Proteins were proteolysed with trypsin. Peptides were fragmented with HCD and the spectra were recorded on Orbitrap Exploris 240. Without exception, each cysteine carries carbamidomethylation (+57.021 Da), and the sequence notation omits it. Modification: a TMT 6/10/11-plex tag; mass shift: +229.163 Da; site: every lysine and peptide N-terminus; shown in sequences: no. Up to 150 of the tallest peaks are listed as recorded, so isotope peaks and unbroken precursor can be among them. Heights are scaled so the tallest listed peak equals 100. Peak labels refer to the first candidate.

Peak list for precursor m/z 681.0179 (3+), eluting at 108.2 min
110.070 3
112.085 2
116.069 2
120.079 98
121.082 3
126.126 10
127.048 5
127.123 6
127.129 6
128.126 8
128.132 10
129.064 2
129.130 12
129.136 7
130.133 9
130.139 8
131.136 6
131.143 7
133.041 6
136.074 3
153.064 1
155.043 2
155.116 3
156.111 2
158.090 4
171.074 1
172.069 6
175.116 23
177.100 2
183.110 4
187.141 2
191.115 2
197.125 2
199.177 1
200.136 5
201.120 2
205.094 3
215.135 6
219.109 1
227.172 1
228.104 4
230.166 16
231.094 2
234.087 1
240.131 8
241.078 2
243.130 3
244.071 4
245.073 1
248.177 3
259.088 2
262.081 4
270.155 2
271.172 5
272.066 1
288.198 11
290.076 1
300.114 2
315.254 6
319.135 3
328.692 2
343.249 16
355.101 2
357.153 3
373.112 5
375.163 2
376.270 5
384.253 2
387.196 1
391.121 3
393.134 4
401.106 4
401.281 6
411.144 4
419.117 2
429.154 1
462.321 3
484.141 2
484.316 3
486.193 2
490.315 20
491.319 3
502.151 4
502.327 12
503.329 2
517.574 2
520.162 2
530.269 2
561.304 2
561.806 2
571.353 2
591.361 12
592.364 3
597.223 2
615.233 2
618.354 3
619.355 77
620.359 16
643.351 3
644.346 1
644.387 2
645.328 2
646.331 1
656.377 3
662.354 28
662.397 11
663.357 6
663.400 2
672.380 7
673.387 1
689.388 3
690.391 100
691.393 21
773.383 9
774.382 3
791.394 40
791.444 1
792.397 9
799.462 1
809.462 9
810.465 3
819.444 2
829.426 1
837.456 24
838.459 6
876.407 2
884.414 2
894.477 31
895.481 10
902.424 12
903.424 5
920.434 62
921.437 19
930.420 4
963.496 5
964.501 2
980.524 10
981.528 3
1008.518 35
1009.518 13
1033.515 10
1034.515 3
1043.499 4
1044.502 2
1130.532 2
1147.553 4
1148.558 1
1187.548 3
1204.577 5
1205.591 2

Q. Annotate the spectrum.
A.
112.085 immonium R-NH3
120.079 immonium F
121.082 immonium F isotope
126.126 tag reporter
127.123 tag reporter
127.129 tag reporter
128.126 tag reporter
128.132 tag reporter
129.130 tag reporter
129.136 tag reporter
130.133 tag reporter
130.139 tag reporter
131.136 tag reporter
131.143 tag reporter
133.041 immonium C(cam)
158.090 y1-NH3
172.069 internal-GN
175.116 y1
177.100 internal-FG-CO
187.141 internal-TI-CO
191.115 internal-AF-CO
197.125 internal-TI-H2O
199.177 internal-IL-CO
205.094 internal-FG
215.135 internal-TI
219.109 internal-AF
227.172 internal-IL
230.166 intact tag
231.094 internal-EE-CO
234.087 internal-CT-CO
241.078 internal-EE-H2O
243.130 internal-IE
244.071 internal-CT-H2O
245.073 internal-CT-H2O isotope
259.088 internal-EE
262.081 internal-CT
271.172 y2-NH3
272.066 internal-EC-H2O
288.198 y2
290.076 internal-EC
315.254 a1
319.135 internal-FGN
343.249 b1
357.153 internal-CTI-H2O
373.112 internal-ECT-H2O
375.163 internal-CTI
384.253 y3-NH3
387.196 y6-H2O²⁺
391.121 internal-ECT
401.106 internal-EEC-H2O
401.281 y3
419.117 internal-EEC
462.321 a2
484.316 y4-H2O
490.315 b2
491.319 b2 isotope
502.327 y4
503.329 y4 isotope
520.162 internal-EECT
591.361 a3
592.364 a3 isotope
619.355 b3
620.359 b3 isotope
644.346 y5-H2O
645.328 y5-NH3
646.331 y5-NH3 isotope
662.354 y5
662.397 a4
663.357 y5 isotope
663.400 a4 isotope
672.380 b4-H2O
673.387 b4-H2O isotope
690.391 b4
691.393 b4 isotope
773.383 y6-H2O
774.382 y6-H2O isotope
791.394 y6
792.397 y6 isotope
809.462 a5
810.465 a5 isotope
819.444 b5-H2O
837.456 b5
838.459 b5 isotope
894.477 b6
895.481 b6 isotope
902.424 y7-H2O
903.424 y7-H2O isotope
920.434 y7
921.437 y7 isotope
980.524 a7
981.528 a7 isotope
1008.518 b7
1009.518 b7 isotope
1033.515 y8
1034.515 y8 isotope
1130.532 y9-NH3
1147.553 y9
1148.558 y9 isotope
1187.548 y10-NH3
1204.577 y10
1205.591 y10 isotope

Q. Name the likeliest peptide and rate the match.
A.
1. LFEAFGNIEECTILR (99%)